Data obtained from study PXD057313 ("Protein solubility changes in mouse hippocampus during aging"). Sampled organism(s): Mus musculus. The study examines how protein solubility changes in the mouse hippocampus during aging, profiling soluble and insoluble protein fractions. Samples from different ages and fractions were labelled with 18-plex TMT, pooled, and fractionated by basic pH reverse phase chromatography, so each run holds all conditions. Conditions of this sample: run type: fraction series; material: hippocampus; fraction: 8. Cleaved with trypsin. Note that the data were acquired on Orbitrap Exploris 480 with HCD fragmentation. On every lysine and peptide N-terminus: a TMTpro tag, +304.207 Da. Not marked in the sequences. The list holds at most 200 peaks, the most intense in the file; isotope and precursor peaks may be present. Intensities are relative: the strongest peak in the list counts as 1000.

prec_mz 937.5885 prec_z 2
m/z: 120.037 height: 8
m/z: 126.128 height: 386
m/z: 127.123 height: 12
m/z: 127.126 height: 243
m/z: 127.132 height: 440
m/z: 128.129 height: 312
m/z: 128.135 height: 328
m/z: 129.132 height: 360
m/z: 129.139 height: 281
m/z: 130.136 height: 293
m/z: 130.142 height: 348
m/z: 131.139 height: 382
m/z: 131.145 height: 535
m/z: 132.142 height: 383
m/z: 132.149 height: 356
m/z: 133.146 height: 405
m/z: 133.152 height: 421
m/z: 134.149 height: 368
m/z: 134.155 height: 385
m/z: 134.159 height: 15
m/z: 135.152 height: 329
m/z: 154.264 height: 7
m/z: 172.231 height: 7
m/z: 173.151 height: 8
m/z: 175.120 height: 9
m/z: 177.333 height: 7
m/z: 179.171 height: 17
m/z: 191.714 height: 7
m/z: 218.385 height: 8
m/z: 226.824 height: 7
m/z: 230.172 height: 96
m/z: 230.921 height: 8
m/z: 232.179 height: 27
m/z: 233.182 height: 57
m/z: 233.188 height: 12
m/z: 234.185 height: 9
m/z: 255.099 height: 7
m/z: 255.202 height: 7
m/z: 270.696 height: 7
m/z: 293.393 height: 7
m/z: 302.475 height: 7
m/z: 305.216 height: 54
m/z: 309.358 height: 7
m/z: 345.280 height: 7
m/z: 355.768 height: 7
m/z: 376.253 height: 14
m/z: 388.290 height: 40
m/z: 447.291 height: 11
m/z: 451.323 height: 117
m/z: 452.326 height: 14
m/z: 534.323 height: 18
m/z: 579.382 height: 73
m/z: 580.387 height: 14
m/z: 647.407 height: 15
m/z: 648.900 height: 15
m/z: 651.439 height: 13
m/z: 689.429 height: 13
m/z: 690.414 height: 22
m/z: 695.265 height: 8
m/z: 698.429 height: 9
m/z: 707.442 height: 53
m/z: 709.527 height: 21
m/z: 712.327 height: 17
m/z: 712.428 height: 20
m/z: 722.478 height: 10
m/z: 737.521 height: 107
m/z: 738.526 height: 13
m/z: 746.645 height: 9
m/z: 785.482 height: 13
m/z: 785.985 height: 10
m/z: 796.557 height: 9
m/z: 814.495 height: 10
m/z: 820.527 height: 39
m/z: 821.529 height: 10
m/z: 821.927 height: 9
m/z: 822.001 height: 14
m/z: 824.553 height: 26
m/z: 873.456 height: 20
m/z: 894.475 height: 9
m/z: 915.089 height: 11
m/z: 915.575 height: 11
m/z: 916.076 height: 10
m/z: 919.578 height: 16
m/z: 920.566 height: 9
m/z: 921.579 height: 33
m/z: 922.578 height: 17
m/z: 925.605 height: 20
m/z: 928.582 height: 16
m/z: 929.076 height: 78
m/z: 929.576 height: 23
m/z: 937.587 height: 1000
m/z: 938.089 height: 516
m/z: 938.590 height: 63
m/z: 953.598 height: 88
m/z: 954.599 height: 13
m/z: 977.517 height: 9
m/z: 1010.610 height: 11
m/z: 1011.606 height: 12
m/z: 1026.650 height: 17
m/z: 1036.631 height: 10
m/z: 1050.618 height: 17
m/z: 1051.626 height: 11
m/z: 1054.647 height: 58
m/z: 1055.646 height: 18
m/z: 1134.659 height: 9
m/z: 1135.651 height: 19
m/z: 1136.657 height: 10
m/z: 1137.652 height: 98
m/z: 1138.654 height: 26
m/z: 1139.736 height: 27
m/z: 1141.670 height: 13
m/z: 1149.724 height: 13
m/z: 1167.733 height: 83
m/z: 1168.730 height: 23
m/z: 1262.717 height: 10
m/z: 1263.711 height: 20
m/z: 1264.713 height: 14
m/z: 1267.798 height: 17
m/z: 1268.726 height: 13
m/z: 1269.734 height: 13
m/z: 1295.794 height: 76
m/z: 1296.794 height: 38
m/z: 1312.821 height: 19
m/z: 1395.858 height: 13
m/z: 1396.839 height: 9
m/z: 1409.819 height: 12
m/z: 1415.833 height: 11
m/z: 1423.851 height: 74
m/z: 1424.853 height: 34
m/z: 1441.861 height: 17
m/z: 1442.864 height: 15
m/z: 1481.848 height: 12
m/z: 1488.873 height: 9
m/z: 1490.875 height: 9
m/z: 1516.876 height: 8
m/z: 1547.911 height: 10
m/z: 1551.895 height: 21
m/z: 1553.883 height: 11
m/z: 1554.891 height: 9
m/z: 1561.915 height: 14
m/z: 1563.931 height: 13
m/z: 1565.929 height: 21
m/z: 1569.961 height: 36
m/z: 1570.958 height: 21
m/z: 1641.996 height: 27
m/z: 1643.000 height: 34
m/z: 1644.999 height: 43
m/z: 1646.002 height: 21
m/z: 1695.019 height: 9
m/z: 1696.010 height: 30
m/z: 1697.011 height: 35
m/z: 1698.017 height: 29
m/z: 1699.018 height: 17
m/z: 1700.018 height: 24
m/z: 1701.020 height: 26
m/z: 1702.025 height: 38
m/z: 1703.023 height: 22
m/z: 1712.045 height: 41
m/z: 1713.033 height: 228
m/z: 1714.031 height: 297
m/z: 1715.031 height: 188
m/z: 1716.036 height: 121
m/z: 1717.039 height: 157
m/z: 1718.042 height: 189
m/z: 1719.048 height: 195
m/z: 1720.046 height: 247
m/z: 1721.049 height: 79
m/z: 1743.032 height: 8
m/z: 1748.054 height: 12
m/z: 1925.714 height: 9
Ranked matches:
  KSETLQQK: 0.99
Modifications: only the fixed ones
Formula: C64[13C]21H147N15[15N]6O24
Calculated monoisotopic mass: 1873.1454 Da
Precursor mass error: +9.1 ppm
Bonds covered: 7 of 7
Protein: Microtubule-associated protein 1A (Map1a, Q9QYR6)
Position in protein: 1348-1355
Assigned peaks:
  126.128 reporter
  127.123 reporter
  127.126 reporter
  127.132 reporter
  128.129 reporter
  128.135 reporter
  129.132 reporter
  129.139 reporter
  130.136 reporter
  130.142 reporter
  131.139 reporter
  131.145 reporter
  132.142 reporter
  132.149 reporter
  133.146 reporter
  133.152 reporter
  134.149 reporter
  134.155 reporter
  134.159 reporter
  135.152 reporter
  305.216 intact tag
  451.323 y1
  452.326 y1 M+1
  579.382 y2
  580.387 y2 M+1
  689.429 y3-H2O
  690.414 y3-NH3
  707.442 y3
  709.527 a1
  712.428 b7++
  737.521 b1
  738.526 b1 M+1
  796.557 a2
  820.527 y4
  821.529 y4 M+1
  824.553 b2
  921.579 y5
  922.578 y5 M+1
  925.605 a3
  928.582 p-H2O++
  929.076 p-NH3++
  929.576 p-NH3++ M+1
  937.587 p++
  938.089 p++ M+1
  938.590 p++ M+2
  953.598 b3
  954.599 b3 M+1
  1026.650 a4
  1036.631 b4-H2O
  1050.618 y6
  1051.626 y6 M+1
  1054.647 b4
  1055.646 b4 M+1
  1137.652 y7
  1138.654 y7 M+1
  1139.736 a5
  1149.724 b5-H2O
  1167.733 b5
  1168.730 b5 M+1
  1267.798 a6
  1295.794 b6
  1296.794 b6 M+1
  1395.858 a7
  1423.851 b7
  1424.853 b7 M+1